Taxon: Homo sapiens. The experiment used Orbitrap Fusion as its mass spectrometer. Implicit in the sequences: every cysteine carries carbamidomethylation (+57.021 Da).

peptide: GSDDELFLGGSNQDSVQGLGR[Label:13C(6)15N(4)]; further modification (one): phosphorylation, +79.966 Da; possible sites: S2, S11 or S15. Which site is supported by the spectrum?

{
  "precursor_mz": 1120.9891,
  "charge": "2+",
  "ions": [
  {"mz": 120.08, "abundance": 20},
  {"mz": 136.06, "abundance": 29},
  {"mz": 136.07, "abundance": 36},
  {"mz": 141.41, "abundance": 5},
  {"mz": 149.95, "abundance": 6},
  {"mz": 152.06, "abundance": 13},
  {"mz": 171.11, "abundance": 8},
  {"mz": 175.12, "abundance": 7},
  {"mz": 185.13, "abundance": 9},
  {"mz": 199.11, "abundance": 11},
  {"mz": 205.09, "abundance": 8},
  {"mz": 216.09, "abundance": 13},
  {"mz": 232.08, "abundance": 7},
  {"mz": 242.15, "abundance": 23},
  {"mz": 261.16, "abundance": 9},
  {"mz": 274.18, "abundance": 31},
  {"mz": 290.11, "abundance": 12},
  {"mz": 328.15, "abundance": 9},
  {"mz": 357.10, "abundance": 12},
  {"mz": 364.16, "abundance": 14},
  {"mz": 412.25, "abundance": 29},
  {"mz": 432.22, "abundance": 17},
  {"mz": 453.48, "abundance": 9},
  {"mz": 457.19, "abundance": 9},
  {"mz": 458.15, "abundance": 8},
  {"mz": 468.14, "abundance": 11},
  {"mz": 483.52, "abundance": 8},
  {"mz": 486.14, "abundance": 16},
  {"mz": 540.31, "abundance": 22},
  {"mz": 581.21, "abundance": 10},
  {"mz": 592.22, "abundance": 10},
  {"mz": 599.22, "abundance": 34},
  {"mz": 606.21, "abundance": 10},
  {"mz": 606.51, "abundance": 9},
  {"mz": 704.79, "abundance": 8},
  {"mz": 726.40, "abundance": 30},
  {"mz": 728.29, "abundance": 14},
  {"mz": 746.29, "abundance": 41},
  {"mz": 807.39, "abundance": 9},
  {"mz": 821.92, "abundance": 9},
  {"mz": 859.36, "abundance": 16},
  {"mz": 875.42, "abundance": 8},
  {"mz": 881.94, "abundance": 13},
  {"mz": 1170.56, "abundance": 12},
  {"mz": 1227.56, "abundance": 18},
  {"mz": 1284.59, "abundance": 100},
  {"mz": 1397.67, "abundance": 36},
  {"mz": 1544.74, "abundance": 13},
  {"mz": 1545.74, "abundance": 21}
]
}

With the modification on S2 there is a fit to y12 at 1227.56, y13 at 1284.59 and y14 at 1397.67; with it on S11 there is not. A fit to y7 at 726.40, y13 at 1284.59 and y14 at 1397.67 is obtained with S2 and not with S15. The site is S2: GS[Phospho]DDELFLGGSNQDSVQGLGR[Label:13C(6)15N(4)].

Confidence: confident, 99%
Matched peaks:
F immonium	120.08
internal-LG	171.11
y1	185.13
y2	242.15
internal-LF	261.16
b4-H3PO4	357.10
y4	412.25
b5-H3PO4	486.14
y5	540.31
b6-H3PO4	599.22
y7	726.40
b7-H3PO4	746.29
b8-H3PO4	859.36
y11	1170.56
y12	1227.56
y13	1284.59
y14	1397.67
y15	1544.74
y15 isotope	1545.74